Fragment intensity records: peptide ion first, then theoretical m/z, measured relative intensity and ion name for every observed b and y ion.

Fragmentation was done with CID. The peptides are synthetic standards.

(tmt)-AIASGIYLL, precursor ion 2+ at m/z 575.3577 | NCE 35
245.186 19 y2
408.249 31 y3
485.328 12 b3
665.387 12 y6
742.466 69 b6
905.529 100 b7
1018.613 6 b8

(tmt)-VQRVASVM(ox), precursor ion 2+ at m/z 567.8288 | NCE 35
166.053 6 y1
265.122 5 y2
329.239 12 b1
352.154 3 y3
356.737 14 b4²⁺
392.256 7 b5²⁺
403.713 3 y7²⁺
423.191 2 y4
435.772 33 b6²⁺
457.297 7 b2
485.306 100 b7²⁺
522.259 6 y5
613.398 4 b3
678.360 4 y6
712.467 4 b4
783.504 6 b5
806.419 13 y7
870.536 6 b6
969.604 16 b7

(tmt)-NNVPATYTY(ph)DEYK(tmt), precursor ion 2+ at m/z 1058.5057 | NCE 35
344.213 16 b1
376.276 28 y1
458.256 49 b2
539.339 18 y2
557.324 100 b3
564.247 7 y6²⁺
645.778 1 y7²⁺
654.377 4 b4
668.382 48 y3
725.414 15 b5
780.347 6 y10²⁺
783.409 10 y4
826.462 16 b6
829.881 1 y11²⁺
886.903 7 y12²⁺
989.525 9 b7
1026.438 86 y5
1090.573 4 b8
1127.486 13 y6
1290.549 14 y7
1333.603 2 b9
1391.597 12 y8
1448.630 24 b10
1462.634 19 y9
1559.687 83 y10
1577.672 5 b11
1658.755 4 y11
1740.736 4 b12
1772.798 5 y12

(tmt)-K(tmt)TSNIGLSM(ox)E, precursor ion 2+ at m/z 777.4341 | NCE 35
295.096 15 y2
382.128 15 y3
501.821 38 b5²⁺
530.332 54 b6²⁺
552.233 15 y5
586.874 92 b7²⁺
587.428 100 b1
630.390 85 b8²⁺
665.317 23 y6
688.476 15 b2
703.908 54 b9²⁺
889.551 31 b4
1002.635 54 b5
1059.656 23 b6
1172.740 54 b7
1259.772 23 b8

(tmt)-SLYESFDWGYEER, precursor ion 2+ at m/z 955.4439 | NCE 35
304.162 5 y2
317.202 4 b1
430.286 7 b2
593.350 9 b3
594.751 2 y9²⁺
596.267 1 y4
653.289 4 y5
722.392 17 b4
809.424 7 b5
839.368 100 y6
956.493 2 b6
1071.520 83 b7
1101.464 4 y8
1188.496 14 y9
1257.599 4 b8
1314.620 4 b9
1317.538 6 y10
1477.684 3 b10
1480.602 7 y11
1593.686 3 y12
1606.726 6 b11
1735.769 4 b12

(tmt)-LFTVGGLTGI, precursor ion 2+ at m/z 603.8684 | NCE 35
189.123 3 y2
290.171 40 y3
343.254 3 b1
403.255 7 y4
460.277 7 y5
490.323 13 b2
517.298 37 y6
591.370 7 b3
616.366 10 y7
690.439 47 b4
717.414 7 y8
747.460 7 b5
804.482 17 b6
864.483 7 y9
917.566 100 b7
1018.613 27 b8
1075.635 13 b9

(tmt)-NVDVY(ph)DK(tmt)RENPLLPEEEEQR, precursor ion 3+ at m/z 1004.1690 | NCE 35
303.178 18 y2
344.213 15 b1
345.656 4 y5²⁺
432.220 11 y3
443.282 16 b2
458.704 1 y7²⁺
515.246 3 y8²⁺
558.308 80 b3
561.263 25 y4
571.788 3 y9²⁺
620.314 2 y10²⁺
657.377 16 b4
677.336 4 y11²⁺
686.849 4 b7²⁺
690.305 32 y5
741.857 2 y12²⁺
764.900 9 b8²⁺
819.908 29 y13²⁺
829.421 38 b9²⁺
886.443 56 b10²⁺
900.407 13 b5
916.401 91 y7
934.969 10 b11²⁺
991.511 16 b12²⁺
998.537 1 y14²⁺
1015.434 90 b6
1029.485 20 y8
1048.053 100 b13²⁺
1056.050 4 y15²⁺
1096.579 7 b14²⁺
1142.569 13 y9
1161.101 17 b15²⁺
1177.565 55 y16²⁺
1225.622 26 b16²⁺
1227.099 35 y17²⁺
1239.622 50 y10
1284.613 7 y18²⁺
1290.143 12 b17²⁺
1334.147 12 y19²⁺
1353.664 31 y11
1354.665 47 b18²⁺
1372.691 7 b7
1418.694 21 b19²⁺
1482.707 10 y12
1528.792 1 b8
1638.808 1 y13

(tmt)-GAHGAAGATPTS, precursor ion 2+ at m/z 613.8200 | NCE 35
207.098 4 y2
287.192 2 b1
304.150 64 y3
347.695 5 b6²⁺
358.229 2 b2
376.206 17 b7²⁺
405.198 23 y4
411.725 19 b8²⁺
462.248 51 b9²⁺
470.728 1 y11²⁺
476.235 2 y5
495.288 9 b3
510.775 4 b10²⁺
533.257 11 y6
552.309 31 b4
561.299 59 b11²⁺
604.294 44 y7
623.346 15 b5
694.383 18 b6
732.352 6 y9
751.405 5 b7
822.442 41 b8
869.411 1 y10
923.490 100 b9

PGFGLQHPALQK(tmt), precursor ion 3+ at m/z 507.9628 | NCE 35
155.081 5 b2
252.671 1 y2²⁺
302.150 6 b3
309.213 4 y3²⁺
344.731 1 y4²⁺
359.171 4 b4
369.190 5 b7²⁺
376.276 22 y1
393.258 90 y5²⁺
417.716 3 b8²⁺
453.235 43 b9²⁺
461.787 12 y6²⁺
472.255 10 b5
504.334 6 y2
525.817 7 y7²⁺
573.806 7 b11²⁺
582.359 15 y8²⁺
600.314 7 b6
610.869 59 y9²⁺
617.418 26 y3
684.404 100 y10²⁺
688.456 6 y4
712.914 54 y11²⁺
737.373 39 b7
785.508 12 y5
905.463 2 b9
922.567 1 y6

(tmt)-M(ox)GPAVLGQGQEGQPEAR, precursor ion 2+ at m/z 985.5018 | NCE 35
472.251 67 y4
657.331 67 y6
701.385 33 b5
814.469 33 b6
1156.534 100 y11
1269.618 67 y12
1313.672 33 b11
1498.752 33 b13
1593.798 33 y16